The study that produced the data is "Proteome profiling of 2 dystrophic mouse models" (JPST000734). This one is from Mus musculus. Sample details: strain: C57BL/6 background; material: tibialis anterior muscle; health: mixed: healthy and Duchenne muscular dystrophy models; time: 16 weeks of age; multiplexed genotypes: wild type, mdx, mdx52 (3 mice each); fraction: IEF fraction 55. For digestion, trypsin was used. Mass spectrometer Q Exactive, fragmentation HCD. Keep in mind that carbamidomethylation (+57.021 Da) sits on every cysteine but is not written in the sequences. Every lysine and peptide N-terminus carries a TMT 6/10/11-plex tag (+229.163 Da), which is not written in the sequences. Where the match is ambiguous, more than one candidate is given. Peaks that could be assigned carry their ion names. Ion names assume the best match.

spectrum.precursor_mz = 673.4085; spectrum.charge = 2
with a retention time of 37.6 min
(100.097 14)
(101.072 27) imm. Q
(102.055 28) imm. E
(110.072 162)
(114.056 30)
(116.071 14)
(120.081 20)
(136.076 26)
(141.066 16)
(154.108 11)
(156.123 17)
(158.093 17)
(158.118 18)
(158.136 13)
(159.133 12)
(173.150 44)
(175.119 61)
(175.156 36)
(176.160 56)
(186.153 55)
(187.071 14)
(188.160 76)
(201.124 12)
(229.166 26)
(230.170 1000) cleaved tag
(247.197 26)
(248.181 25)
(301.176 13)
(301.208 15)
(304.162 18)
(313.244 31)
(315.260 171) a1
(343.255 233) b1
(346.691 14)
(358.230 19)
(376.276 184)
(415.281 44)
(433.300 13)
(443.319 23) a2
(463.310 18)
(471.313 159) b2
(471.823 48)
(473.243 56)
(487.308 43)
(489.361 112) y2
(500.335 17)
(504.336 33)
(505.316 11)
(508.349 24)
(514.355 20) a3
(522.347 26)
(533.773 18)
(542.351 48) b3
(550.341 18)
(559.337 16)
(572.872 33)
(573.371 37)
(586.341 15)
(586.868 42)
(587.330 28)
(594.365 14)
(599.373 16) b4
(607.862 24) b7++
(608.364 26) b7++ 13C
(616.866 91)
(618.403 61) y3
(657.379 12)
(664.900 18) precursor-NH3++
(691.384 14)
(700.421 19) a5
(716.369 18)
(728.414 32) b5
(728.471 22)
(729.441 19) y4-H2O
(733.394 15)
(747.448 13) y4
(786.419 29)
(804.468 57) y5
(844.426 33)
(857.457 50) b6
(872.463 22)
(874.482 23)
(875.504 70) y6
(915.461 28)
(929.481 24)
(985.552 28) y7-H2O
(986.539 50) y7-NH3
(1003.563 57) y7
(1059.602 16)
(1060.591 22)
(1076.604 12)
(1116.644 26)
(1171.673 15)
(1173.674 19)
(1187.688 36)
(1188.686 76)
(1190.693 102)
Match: IQAGEEKL
Assignment confidence: firm
Could also be: nothing close
Intensity explained: 51%
From protein: Long-chain fatty acid transport protein 4 (Slc27a4, Q91VE0)
Residues: 636-643
Species: Mus musculus
Precursor neutral mass: 1344.802 Da
Stretches of unproven order: none